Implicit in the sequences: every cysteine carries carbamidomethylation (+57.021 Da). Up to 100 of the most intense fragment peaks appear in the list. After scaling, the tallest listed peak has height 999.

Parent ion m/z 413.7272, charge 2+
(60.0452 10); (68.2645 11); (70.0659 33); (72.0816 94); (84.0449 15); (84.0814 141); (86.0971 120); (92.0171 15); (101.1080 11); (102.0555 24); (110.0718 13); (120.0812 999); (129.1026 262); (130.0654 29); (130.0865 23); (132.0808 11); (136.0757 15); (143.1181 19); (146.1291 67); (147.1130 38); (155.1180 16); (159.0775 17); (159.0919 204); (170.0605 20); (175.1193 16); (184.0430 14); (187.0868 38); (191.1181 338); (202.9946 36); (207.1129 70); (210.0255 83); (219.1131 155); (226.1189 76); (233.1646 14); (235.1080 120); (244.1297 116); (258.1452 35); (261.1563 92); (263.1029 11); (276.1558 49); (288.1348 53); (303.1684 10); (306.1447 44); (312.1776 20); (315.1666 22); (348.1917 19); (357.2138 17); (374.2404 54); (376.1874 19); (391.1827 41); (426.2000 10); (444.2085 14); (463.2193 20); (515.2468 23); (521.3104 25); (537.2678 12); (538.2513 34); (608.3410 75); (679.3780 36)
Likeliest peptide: FASFINK, firm
Formula: C40H59N9O10
Residues whose order the peaks leave open: none
Peak identities:
| m/z | ion |
|---|---|
| 147.1130 | y1+ |
| 261.1563 | y2+ |
| 374.2404 | y3+ |
| 521.3104 | y4+ |
| 608.3410 | y5+ |
| 679.3780 | y6+ |
| 219.1131 | b2+ |
| 306.1447 | b3+ |
| 129.1026 | y1-H2O+ |
| 130.0865 | y1-NH3+ |
| 244.1297 | y2-NH3+ |
| 357.2138 | y3-NH3+ |
| 288.1348 | b3-H2O+ |
| 191.1181 | a2+ |
| 159.0775 | int. AS |
| 207.1129 | int. SF-CO |
| 235.1080 | int. SF |
| 348.1917 | int. SFI |
| 60.0452 | imm. S |
| 84.0814 | imm. K-NH3 |
| 86.0971 | imm. L/I |
| 101.1080 | imm. K |
| 120.0812 | imm. F |

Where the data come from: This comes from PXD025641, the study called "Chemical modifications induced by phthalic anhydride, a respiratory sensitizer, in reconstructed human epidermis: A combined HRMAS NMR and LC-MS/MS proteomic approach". The material is from Homo sapiens. Experimental condition: material: reconstructed human epidermis. Proteins were proteolysed with trypsin. Instrument | Q Exactive HF.